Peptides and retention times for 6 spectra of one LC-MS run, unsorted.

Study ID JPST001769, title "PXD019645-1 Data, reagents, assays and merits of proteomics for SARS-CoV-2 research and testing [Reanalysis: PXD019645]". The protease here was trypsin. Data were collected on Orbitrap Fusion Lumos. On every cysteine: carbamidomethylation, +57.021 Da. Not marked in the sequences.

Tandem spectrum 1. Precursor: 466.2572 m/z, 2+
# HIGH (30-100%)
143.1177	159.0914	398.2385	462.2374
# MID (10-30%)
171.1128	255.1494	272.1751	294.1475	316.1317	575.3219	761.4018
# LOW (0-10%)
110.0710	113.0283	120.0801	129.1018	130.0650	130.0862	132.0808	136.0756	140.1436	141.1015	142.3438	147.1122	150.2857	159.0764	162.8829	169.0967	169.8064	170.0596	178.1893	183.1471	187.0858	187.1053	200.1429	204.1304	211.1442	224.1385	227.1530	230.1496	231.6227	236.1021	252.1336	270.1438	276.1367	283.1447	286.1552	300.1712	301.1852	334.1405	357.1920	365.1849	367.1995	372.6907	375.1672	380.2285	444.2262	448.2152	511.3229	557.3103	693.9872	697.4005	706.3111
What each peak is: 147.1122 y1, 294.1475 y2, 365.1849 y3, 462.2374 y4, 231.6227 y4^2+, 575.3219 y5, 761.4018 y6, 171.1128 b2, 357.1920 b3, 129.1018 y1-H2O, 130.0862 y1-NH3, 230.1496 y2-CH4SO, 276.1367 y2-H2O, 301.1852 y3-CH4SO, 398.2385 y4-CH4SO, 444.2262 y4-H2O, 511.3229 y5-CH4SO, 697.4005 y6-CH4SO, 372.6907 y6-NH3^2+, 143.1177 a2, 141.1015 internal-PA-CO, 169.0967 internal-PA, 183.1471 internal-LP-CO, 211.1442 internal-LP, 272.1751 internal-WL-CO, 286.1552 internal-VW, 300.1712 internal-WL, 316.1317 internal-PAM[Oxidation], 159.0914 imm. W
Best candidate: AVWLPAM[Oxidation]K 99%
tR = 8.6 min

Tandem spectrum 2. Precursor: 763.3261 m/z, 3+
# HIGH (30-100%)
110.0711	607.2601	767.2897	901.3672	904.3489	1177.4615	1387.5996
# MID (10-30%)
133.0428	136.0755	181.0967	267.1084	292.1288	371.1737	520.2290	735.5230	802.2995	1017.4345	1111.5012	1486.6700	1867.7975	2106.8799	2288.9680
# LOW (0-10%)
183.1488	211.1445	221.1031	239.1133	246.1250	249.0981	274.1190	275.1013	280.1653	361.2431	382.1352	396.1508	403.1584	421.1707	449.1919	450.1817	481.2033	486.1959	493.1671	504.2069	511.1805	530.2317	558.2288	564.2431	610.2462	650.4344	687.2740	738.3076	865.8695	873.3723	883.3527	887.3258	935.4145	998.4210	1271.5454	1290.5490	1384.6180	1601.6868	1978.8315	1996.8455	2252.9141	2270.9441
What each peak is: 449.1919 y4, 520.2290 y5, 607.2601 y6, 767.2897 y7, 904.3489 y8, 1017.4345 y9, 1177.4615 y10, 1290.5490 y11, 1387.5996 y12, 1486.6700 y13, 1601.6868 y14, 865.8695 y15^2+, 1867.7975 y16, 1996.8455 y17, 292.1288 b2, 421.1707 b3, 558.2288 b4, 687.2740 b5, 802.2995 b6, 901.3672 b7, 998.4210 b8, 1111.5012 b9, 1271.5454 b10, 1384.6180 b11, 887.3258 y8-NH3, 1978.8315 y17-H2O, 2106.8799 y18-H2O, 274.1190 b2-H2O, 275.1013 b2-NH3, 403.1584 b3-H2O, 883.3527 b7-H2O, 530.2317 a4, 873.3723 a7, 183.1488 internal-PI-CO, 211.1445 internal-PI, 239.1133 internal-EH-CO, 249.0981 internal-EH-H2O, 267.1084 internal-EH, 371.1737 internal-PIC, 382.1352 internal-HED, 396.1508 internal-EHE, 481.2033 internal-HEDV, 511.1805 internal-EHED, 110.0711 imm. H, 133.0428 imm. C(cam), 136.0755 imm. Y
Best candidate: YQEHEDVPICIHCSAGCGR 99%
tR = 6.5 min

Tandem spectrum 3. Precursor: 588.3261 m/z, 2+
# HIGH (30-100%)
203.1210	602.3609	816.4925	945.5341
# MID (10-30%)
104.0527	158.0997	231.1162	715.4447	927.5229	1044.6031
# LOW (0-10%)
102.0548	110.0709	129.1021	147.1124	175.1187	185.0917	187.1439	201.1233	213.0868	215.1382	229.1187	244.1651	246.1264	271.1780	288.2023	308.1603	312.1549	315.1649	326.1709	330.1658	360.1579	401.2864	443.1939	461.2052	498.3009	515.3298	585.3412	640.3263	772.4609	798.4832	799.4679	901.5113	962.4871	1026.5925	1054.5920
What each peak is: 175.1187 y1, 288.2023 y2, 401.2864 y3, 515.3298 y4, 602.3609 y5, 715.4447 y6, 816.4925 y7, 945.5341 y8, 1044.6031 y9, 231.1162 b2, 360.1579 b3, 461.2052 b4, 271.1780 y2-NH3, 498.3009 y4-NH3, 798.4832 y7-H2O, 799.4679 y7-NH3, 927.5229 y8-H2O, 1026.5925 y9-H2O, 443.1939 b4-H2O, 203.1210 a2, 187.1439 internal-TL-CO, 201.1233 internal-LS, 215.1382 internal-TL, 229.1187 internal-VE, 312.1549 internal-VET-H2O, 315.1649 internal-LSN, 330.1658 internal-VET, 102.0548 imm. E, 104.0527 imm. M
Best candidate: MVETLSNLLR 99%
tR = 12.3 min

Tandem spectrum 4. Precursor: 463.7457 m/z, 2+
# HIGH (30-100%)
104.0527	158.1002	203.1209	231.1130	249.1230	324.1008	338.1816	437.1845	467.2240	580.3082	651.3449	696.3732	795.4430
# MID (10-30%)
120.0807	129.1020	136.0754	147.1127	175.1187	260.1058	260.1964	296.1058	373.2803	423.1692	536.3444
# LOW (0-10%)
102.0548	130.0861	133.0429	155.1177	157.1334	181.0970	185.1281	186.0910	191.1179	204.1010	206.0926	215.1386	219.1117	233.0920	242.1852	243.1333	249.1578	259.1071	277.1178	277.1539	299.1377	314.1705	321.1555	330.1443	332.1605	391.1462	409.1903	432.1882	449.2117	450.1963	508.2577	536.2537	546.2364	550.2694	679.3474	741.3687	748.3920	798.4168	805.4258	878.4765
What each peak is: 147.1127 y1, 260.1964 y2, 373.2803 y3, 536.3444 y4, 696.3732 y5, 795.4430 y6, 231.1130 b2, 391.1462 b3, 129.1020 y1-H2O, 130.0861 y1-NH3, 242.1852 y2-H2O, 679.3474 y5-NH3, 203.1209 a2, 423.1692 internal-VCY, 437.1845 internal-CYL, 536.2537 internal-VCYL, 550.2694 internal-CYLL, 104.0527 imm. M, 133.0429 imm. C(cam), 136.0754 imm. Y
Best candidate: MVCYLLK 99%
tR = 9.2 min

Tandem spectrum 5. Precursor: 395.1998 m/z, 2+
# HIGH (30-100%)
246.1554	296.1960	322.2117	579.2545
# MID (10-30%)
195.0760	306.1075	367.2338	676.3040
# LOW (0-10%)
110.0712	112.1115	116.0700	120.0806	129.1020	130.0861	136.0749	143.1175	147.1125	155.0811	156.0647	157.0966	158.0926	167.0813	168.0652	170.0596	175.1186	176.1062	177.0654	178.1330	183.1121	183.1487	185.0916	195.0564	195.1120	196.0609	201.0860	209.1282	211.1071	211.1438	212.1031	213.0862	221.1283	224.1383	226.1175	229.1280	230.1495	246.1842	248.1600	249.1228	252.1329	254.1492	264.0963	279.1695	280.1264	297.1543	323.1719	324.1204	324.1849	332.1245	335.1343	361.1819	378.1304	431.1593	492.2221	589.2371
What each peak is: 175.1186 y1, 246.1554 y2, 361.1819 y3, 492.2221 y4, 579.2545 y5, 676.3040 y6, 211.1438 b2, 158.0926 y1-NH3, 229.1280 y2-NH3, 183.1487 a2, 431.1593 internal-PSMD
Best candidate: LPSMDAR 99%
tR = 5.7 min

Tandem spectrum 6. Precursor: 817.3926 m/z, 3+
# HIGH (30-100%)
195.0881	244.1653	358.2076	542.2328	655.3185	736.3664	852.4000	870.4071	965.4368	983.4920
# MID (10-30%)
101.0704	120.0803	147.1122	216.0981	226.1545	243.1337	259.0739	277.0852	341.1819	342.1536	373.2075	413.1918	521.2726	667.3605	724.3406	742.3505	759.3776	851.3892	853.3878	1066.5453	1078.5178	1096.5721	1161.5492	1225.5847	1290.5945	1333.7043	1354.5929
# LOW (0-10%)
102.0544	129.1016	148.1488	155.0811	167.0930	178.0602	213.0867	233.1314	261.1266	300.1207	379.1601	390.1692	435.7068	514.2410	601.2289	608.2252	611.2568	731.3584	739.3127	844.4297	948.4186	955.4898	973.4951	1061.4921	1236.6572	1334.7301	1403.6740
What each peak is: 147.1122 y1, 244.1653 y2, 358.2076 y3, 521.2726 y4, 736.3664 y6, 851.3892 y7, 965.4368 y8, 1078.5178 y9, 1354.5929 y11, 195.0881 b2, 342.1536 b3, 413.1918 b4, 542.2328 b5, 655.3185 b6, 742.3505 b7, 870.4071 b8, 435.7068 b8^2+, 983.4920 b9, 1096.5721 b10, 129.1016 y1-H2O, 226.1545 y2-H2O, 341.1819 y3-NH3, 1061.4921 y9-NH3, 1161.5492 y10-CH4SO, 1290.5945 y11-CH4SO, 1403.6740 y12-CH4SO, 724.3406 b7-H2O, 852.4000 b8-H2O, 853.3878 b8-NH3, 167.0930 a2, 514.2410 a5, 1225.5847 precursor^2+, 216.0981 internal-SQ, 233.1314 internal-M[Oxidation]L-CO, 243.1337 internal-EL, 259.0739 internal-EM[Oxidation]-H2O, 261.1266 internal-M[Oxidation]L, 277.0852 internal-EM[Oxidation], 379.1601 internal-SQY, 390.1692 internal-LEM[Oxidation], 101.0704 imm. Q, 102.0544 imm. E, 120.0803 imm. F
Best candidate: GHFAELSQLLEM[Oxidation]LNDSQYNPK 99%
tR = 14.8 min